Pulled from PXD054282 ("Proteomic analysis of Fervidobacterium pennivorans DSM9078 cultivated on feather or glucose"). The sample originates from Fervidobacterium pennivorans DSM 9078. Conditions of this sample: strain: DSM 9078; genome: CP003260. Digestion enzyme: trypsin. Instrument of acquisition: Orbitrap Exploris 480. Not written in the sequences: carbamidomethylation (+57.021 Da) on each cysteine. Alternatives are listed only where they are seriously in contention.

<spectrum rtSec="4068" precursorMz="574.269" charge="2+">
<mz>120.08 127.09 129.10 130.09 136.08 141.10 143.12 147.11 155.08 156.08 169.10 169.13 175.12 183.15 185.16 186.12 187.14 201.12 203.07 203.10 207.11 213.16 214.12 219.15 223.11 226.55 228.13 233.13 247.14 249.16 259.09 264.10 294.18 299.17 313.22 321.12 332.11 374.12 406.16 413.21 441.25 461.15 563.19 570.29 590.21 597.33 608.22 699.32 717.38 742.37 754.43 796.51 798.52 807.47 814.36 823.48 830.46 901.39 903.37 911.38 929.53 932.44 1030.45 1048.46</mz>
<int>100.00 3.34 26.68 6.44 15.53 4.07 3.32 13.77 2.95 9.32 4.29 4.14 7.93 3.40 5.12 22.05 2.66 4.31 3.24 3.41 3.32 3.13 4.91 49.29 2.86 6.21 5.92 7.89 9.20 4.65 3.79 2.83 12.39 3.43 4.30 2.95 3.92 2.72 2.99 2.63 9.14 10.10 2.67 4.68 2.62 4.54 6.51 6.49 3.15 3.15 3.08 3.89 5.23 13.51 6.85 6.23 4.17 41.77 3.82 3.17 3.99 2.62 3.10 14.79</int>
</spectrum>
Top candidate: VFSDEEFFK [firm]
Modifications: none | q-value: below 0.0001 | Protein: Cysteine desulfurase (Ferpe_1680, H9UDZ5) | Position in protein: 5-13 | Organism: Fervidobacterium pennivorans | Observed mass: 1146.523 Da | Cleavage: one end was not made by the enzyme
Ion assignments: 120.08 [imm(F)], 129.10 [y1-H2O+], 130.09 [y1-NH3+], 147.11 [y1+], 203.07 [internal SD], 219.15 [a2+], 247.14 [b2+], 259.09 [internal EE], 294.18 [y2+], 332.11 [internal SDE], 374.12 [internal DEE], 406.16 [internal EEF], 441.25 [y3+], 461.15 [internal SDEE], 570.29 [y4+], 814.36 [y6+], 901.39 [y7+], 1030.45 [y8-H2O+], 1048.46 [y8+]